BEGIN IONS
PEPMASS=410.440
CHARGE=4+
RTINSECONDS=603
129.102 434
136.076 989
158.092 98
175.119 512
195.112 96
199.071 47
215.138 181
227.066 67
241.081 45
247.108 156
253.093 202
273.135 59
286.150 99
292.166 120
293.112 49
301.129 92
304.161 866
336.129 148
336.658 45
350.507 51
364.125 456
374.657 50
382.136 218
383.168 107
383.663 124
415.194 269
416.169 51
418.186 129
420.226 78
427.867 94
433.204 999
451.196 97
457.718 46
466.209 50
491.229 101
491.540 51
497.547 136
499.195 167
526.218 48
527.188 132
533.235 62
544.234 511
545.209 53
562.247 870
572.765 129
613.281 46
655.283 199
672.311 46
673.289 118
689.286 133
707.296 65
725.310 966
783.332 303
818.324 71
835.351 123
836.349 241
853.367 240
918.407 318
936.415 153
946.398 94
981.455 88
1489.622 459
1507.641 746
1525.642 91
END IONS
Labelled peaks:
175.119	y(1) +R
304.161	y(2) +E
433.204	y(3) +E
562.247	y(4) +E
725.310	y(5) +Y
853.367	y(6) +Q
981.455	y(7) +K
491.229	y(7)++
572.765	y(8)++ +Y
427.867	y(9)+++ +H
466.209	y(10)+++ +D
1525.642	y(11) +E
457.718	b(7)++
158.092	y(1)-NH3
286.150	y(2)-H2O
415.194	y(3)-H2O
544.234	y(4)-H2O
707.296	y(5)-H2O
835.351	y(6)-H2O
836.349	y(6)-NH3
418.186	y(6)-H2O++
1507.641	y(11)-H2O
215.138	a(2)
253.093	DH internal
273.135	HY-CO internal
292.166	YK internal
293.112	YE internal
301.129	HY internal
364.125	EDH-H2O internal
382.136	EDH internal
420.226	YKQ internal
136.076	Imm-Y
Likeliest peptide: LEDHYKQYEEER, near certain
Share of listed intensity explained: 70%; Backbone bonds with an ion: 11 of 11; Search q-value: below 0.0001; Protein's organism: Sordaria macrospora; Order not shown by the fragments: none

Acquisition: Sample origin: Sordaria macrospora. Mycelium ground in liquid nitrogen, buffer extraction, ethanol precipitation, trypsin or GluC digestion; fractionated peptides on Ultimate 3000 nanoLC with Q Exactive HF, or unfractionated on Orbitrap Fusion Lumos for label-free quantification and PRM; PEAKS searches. Experimental condition: strain: R19027 (wild type); genotype: wild type; genome: PRJNA391581; material: mycelium; time: 7 days; medium: BMM liquid medium; method: trypsin digestion, pH 8. Proteolysis was carried out with trypsin.